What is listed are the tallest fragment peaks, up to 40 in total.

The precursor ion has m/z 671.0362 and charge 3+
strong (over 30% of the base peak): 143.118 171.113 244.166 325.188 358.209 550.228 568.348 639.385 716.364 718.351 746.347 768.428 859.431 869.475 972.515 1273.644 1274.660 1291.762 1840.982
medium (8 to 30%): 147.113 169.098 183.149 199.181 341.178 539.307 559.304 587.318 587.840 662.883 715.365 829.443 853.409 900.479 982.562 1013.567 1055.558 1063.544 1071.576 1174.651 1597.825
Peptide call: VAPEEH[Carbamidomethyl]PVLLTEAPINPK
Est. probability: 20%
Could also be: VAPE[Carbamidomethyl]EHPVLLTEAPINPK (15%); VAPEE[Carbamidomethyl]HPVLLTEAPINPK (15%); [Carbamidomethyl]-VAPEEHPVLLTEAPINPK (10%)
The peaks do not settle the modification site.
Measured neutral mass: 2010.087 Da
Peaks accounted for (top candidate): a2 (143.12), y1 (147.11), int AP (169.10), b2 (171.11), y2 (244.17), int PIN (325.19), y3 (358.21), int PEEH[Carbamidomethyl] (550.23), y5 (568.35), y6 (639.39), int PEEH[Carbamidomethyl]PV (746.35), y7 (768.43), y8 (869.48), y9 (982.56), y12 (1291.76), y16 (1840.98)

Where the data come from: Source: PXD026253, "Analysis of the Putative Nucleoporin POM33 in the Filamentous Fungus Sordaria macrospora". Sample: Sordaria macrospora. The sample: material: mycelium; medium: biomalt maize medium (BMM), liquid; time: 3 days growth; extract: anti-TagRFP-T pulldown, in-gel tryptic digest. The proteins underwent trypsin digestion. Spectrometer: Q Exactive HF. The software merged each recognised isotope cluster into one peak at charge 1.